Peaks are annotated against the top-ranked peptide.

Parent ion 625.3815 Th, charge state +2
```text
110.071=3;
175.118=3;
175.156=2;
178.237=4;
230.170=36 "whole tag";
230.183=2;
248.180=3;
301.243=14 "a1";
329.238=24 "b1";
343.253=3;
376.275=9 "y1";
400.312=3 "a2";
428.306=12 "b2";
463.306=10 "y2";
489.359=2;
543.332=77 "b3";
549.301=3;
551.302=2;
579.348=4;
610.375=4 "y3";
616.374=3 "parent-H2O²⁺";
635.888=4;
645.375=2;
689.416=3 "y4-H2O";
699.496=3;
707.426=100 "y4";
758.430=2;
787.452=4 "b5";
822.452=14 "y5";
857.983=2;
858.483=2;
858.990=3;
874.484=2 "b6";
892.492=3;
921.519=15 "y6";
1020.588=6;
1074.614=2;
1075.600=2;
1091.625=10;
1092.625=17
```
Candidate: (tmt)-VVDPFSK(tmt) [99%]
Calculated monoisotopic mass: 1248.7484 Da | Error: +0.1 ppm | Bonds covered: 6 of 6 | Measured neutral mass: 1248.748 Da

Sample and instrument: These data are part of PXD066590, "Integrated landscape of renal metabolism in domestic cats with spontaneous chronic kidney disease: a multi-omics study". The biological source of the sample is Felis catus. The sample: material: kidney cortex. The protein sample was treated with trypsin for digestion. Measured on Orbitrap Fusion Lumos.